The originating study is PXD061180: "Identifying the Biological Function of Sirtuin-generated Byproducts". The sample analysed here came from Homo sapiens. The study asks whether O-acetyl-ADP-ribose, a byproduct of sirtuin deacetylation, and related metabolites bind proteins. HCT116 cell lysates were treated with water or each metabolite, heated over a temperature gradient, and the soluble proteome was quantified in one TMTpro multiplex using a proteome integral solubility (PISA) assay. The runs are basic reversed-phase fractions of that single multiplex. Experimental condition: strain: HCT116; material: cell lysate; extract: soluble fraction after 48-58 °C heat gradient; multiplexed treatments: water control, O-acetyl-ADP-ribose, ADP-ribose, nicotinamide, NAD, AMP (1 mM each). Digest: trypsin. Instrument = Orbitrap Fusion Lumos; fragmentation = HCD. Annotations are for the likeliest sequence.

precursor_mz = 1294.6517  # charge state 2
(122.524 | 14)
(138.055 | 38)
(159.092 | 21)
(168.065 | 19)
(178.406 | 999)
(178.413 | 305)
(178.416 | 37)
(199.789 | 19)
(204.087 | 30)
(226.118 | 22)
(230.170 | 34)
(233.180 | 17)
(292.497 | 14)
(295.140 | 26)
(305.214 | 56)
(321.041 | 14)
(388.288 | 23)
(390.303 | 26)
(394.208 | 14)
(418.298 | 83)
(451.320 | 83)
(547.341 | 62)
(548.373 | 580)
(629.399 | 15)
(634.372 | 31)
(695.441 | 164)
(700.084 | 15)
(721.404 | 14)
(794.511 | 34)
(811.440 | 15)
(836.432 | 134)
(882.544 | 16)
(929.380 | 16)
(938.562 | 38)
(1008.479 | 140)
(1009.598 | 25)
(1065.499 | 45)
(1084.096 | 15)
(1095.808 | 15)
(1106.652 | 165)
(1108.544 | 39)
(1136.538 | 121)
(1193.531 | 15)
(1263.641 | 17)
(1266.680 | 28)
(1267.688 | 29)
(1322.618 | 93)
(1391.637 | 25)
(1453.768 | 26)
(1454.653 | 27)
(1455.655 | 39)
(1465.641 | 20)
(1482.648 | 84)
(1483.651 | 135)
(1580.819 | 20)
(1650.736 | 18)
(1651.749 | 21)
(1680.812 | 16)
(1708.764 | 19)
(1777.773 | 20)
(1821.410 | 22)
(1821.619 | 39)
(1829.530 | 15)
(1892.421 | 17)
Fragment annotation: [(451.32, "y1 +K(tmtpro)"), (548.37, "y2 +P"), (695.44, "y3 +F"), (794.51, "y4 +V"), (938.56, "y6 +GS"), (1009.60, "y7 +A"), (1106.65, "y8 +P"), (1266.68, "y9 +C(cam)"), (1580.82, "y12 +GAW"), (418.30, "b1 +(tmtpro)-L"), (547.34, "b2 +E"), (634.37, "b3 +S"), (721.40, "b4 +S"), (836.43, "b5 +D"), (1008.48, "b7 +GD"), (1065.50, "b8 +G"), (1136.54, "b9 +A"), (1322.62, "b10 +W"), (1482.65, "b11 +C(cam)"), (1650.74, "b13 +PA"), (390.30, "a1"), (1108.54, "a9"), (1454.65, "a11"), (226.12, "int. PAG"), (159.09, "immonium W"), (305.21, "whole tag"), (1267.69, "y9 iso1"), (1455.66, "a11 iso1"), (1483.65, "b11 iso1"), (1651.75, "b13 iso1")]
Proposed peptides:
1. (tmtpro)-LESSDGDGAWC(cam)PAGSVFPK(tmtpro) 0.99
Calculated monoisotopic mass: 2587.2874 Da
Error: +0.6 ppm
Precursor neutral mass: 2587.289 Da
Stretches of unproven order: G6-D7, G14-S15